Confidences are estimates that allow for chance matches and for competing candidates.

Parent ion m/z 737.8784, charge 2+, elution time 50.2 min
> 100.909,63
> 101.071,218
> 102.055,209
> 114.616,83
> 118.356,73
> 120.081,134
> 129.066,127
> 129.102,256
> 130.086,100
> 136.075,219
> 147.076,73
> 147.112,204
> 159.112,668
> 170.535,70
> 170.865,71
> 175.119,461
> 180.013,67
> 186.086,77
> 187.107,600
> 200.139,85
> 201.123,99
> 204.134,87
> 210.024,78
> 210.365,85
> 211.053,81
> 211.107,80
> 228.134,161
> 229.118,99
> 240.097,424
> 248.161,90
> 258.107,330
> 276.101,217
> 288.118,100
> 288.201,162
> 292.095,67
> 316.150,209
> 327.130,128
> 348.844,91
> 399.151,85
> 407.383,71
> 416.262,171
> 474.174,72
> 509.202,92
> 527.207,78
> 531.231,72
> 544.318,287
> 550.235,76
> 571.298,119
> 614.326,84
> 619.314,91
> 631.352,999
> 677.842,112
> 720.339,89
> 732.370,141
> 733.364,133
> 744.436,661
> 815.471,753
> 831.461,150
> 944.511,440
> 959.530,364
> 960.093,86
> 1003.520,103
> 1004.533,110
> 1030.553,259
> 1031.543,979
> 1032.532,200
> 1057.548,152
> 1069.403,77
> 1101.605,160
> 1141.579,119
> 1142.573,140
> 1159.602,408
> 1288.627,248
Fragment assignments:
175.119 → y1 +R
288.201 → y2 +L
416.262 → y3 +Q
544.318 → y4 +Q
631.352 → y5 +S
744.436 → y6 +L
815.471 → y7 +A
944.511 → y8 +E
1031.543 → y9 +S
1159.602 → y10 +Q
1288.627 → y11 +E
187.107 → b2 +SV
316.150 → b3 +E
531.231 → b5 +QS
614.326 → y5-NH3
1141.579 → y10-H2O
1142.573 → y10-NH3
571.298 → y10-H2O++
159.112 → a2
201.123 → internal LS
211.107 → internal VE-H2O
229.118 → internal VE
240.097 → internal EQ-H2O
258.107 → internal EQ
288.118 → internal SEA
101.071 → imm. Q
102.055 → imm. E
Putative peptide: SVEQSEALSQQLR
Estimated confidence: 99%
Formula: C60H103N19O24
Calculated monoisotopic mass: 1473.7423 Da
Precursor mass error: -0.1 ppm
Intensity explained: 62%
Bond coverage: 11 of 12
Species: Marchantia polymorpha
Observed mass: 1473.742 Da
Specificity: one end was not made by the enzyme

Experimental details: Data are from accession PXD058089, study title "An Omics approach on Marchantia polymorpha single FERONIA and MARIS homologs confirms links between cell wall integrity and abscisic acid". The sample material stems from Marchantia polymorpha. Conditions of this sample: run type: fraction series; material: thallus with rhizoids; pooled conditions: Tak-1, Tak-2, Mpfer-1, Mpmri-1; extract: strong cation exchange fractionation; fraction: SCX fraction 5. Protease for the digest: trypsin. MS instrument: Q Exactive Plus | fragmentation: HCD.